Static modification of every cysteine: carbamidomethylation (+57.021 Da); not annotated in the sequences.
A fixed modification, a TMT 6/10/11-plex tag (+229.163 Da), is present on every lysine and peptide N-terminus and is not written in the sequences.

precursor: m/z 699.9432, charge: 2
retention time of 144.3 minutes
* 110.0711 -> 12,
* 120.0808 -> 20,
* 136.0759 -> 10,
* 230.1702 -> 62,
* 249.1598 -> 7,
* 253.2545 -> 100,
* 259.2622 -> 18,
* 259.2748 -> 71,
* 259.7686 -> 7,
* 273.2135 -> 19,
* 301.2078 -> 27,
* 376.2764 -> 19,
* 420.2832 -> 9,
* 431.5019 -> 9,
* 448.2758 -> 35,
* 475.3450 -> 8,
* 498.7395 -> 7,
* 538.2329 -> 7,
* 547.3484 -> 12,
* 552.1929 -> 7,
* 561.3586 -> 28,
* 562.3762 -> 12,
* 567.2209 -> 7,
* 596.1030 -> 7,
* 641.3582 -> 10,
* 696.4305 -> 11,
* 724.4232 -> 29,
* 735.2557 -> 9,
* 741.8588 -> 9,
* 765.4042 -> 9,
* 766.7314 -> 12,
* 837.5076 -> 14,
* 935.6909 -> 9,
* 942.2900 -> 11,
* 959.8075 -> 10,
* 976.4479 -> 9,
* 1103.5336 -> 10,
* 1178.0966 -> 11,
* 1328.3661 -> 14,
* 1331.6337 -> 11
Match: AFLYISVK
ID confidence: 99%
Close rivals: none close
Modified residues: only the fixed ones
Molecular formula: C63[13C]8H113N11[15N]2O15
Share of listed intensity explained: 43%
Bond coverage: 7 of 7
Order not fixed by the main ion series: none
Peaks accounted for: cleaved tag 230.1702 | b2 448.2758 | b4 724.4232 | b3 561.3586 | b1 301.2078 | immonium F 120.0808 | y1 376.2764 | a1 273.2135 | b5 837.5076 | y3 562.3762 | a4 696.4305 | immonium Y 136.0759 | a2 420.2832 | y2 475.3450

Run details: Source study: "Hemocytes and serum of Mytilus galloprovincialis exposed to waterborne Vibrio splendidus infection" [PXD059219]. Sample source (organism): Mytilus galloprovincialis. Digestion was done with trypsin. Instrument used: LTQ Orbitrap Elite.